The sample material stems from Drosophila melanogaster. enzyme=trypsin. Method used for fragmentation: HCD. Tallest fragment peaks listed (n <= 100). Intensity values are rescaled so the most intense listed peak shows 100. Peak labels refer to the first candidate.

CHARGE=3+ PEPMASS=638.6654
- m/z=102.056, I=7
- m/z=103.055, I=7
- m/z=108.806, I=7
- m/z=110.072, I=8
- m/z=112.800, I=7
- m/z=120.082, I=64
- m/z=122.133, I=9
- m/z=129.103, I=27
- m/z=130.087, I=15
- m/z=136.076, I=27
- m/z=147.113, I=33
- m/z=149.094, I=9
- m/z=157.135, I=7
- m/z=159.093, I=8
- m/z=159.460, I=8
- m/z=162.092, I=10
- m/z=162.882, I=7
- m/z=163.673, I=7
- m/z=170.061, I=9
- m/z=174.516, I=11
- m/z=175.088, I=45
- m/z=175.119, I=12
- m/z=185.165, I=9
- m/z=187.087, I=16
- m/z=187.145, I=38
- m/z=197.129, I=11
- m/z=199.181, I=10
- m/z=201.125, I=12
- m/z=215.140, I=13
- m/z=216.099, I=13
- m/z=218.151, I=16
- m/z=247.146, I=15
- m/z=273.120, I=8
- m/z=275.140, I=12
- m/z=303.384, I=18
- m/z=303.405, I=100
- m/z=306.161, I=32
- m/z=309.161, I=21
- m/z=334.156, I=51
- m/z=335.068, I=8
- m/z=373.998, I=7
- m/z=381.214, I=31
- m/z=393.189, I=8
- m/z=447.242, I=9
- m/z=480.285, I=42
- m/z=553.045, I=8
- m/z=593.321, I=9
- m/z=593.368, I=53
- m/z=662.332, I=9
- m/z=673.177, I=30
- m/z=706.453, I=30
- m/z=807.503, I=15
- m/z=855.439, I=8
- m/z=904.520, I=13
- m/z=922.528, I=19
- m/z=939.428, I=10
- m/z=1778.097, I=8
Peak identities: imm(F) 120.082, y1-H2O 129.103, y1-NH3 130.087, imm(Y) 136.076, y1 147.113, imm(W) 159.093, internal IT-CO 187.145, internal IT-H2O 197.129, y2-NH3 201.125, internal IT 215.140, internal TN 216.099, y2 218.151, internal TNG 273.120, a2 306.161, b2 334.156, y3 381.214, b3 447.242, y4 480.285, y5 593.368, b5 662.332, y6 706.453, y7 807.503, y8-H2O 904.520, y8 922.528
Interpretation: FWITNGSDADTLIVYAK
Certainty: high, 99%
Modified residues: none
Formula: C89H132N20O27
Error: +9.0 ppm
Bond coverage: 11 of 16
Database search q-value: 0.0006
Neutral mass: 1912.974 Da
Order taken from the database: F1-W2, T4-N5, G6-A9